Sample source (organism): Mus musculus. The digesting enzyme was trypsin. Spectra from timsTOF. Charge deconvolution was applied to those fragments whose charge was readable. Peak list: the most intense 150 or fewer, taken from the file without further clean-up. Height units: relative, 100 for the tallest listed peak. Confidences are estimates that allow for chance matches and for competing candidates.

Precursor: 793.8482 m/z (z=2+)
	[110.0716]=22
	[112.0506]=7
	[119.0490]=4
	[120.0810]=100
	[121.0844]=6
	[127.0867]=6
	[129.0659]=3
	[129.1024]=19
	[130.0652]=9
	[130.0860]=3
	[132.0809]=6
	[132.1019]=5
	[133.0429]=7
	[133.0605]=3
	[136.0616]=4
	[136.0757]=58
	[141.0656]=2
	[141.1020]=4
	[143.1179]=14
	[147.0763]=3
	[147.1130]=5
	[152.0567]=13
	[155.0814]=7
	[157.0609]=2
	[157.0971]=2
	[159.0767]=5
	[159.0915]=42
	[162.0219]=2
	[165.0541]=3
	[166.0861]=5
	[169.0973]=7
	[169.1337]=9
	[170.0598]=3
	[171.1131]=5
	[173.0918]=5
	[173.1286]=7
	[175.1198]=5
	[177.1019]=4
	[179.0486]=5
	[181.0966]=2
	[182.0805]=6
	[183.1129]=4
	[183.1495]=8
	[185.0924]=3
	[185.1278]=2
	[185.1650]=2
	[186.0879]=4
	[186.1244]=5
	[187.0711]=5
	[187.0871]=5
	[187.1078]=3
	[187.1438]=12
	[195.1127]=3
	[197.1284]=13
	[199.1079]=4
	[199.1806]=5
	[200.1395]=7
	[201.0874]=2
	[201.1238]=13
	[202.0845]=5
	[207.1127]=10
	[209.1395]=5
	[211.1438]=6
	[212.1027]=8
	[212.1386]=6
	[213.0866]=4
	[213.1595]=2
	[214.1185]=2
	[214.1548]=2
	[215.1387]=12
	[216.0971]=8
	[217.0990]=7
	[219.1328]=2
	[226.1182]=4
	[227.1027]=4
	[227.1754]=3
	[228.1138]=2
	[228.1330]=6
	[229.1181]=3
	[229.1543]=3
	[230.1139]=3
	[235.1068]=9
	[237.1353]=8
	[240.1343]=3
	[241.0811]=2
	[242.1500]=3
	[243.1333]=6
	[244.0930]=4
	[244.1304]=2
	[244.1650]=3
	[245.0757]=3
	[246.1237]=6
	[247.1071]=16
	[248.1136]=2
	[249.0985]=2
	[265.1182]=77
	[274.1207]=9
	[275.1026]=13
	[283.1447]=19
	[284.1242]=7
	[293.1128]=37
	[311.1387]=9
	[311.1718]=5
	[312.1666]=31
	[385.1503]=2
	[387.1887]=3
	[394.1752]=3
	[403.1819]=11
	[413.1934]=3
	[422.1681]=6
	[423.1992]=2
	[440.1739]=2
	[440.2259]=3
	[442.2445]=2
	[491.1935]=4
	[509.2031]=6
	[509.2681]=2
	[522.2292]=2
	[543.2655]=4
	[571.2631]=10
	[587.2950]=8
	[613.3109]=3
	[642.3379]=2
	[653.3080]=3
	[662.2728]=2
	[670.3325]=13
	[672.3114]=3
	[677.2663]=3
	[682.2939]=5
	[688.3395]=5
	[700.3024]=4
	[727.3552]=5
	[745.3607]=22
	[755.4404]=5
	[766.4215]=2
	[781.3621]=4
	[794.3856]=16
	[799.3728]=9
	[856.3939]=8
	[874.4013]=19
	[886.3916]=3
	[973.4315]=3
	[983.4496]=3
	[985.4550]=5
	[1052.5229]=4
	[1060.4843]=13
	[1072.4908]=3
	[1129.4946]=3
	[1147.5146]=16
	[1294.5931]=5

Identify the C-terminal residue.
It is glycine (G).

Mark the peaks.
- y3 +HVG, 312.1666
- y4 +Q, 440.2259
- y5 +F, 587.2950
- y6 +T, 688.3395
- y7 +G, 745.3607
- y8 +E, 874.4013
- y9 +W, 1060.4843
- y10 +S, 1147.5146
- y11 +F, 1294.5931
- b2 +EY, 293.1128
- y2-H2O, 157.0971
- y4-NH3, 423.1992
- y6-H2O, 670.3325
- y7-H2O, 727.3552
- y8-H2O, 856.3939
- y9-NH3^2+, 522.2292
- y10-H2O, 1129.4946
- b2-H2O, 275.1026
- b3-H2O, 422.1681
- b4-H2O, 509.2031
- a2, 265.1182
- int(GT-H2O), 141.0656
- int(GT), 159.0767
- int(EG), 187.0711
- int(FS-CO), 207.1127
- int(HV-CO), 209.1395
- int(FS-H2O), 217.0990
- int(FS), 235.1068
- int(HV), 237.1353
- int(SW-CO), 246.1237
- int(SW), 274.1207
- int(YF-CO), 283.1447
- int(YF), 311.1387
- int(FQH), 413.1934
- imm(H), 110.0716
- imm(F), 120.0810
- imm(Y), 136.0757
- imm(W), 159.0915
- imm(F) isotope, 121.0844

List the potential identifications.
EYFSWEGTFQHVG [99%]

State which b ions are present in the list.
b2.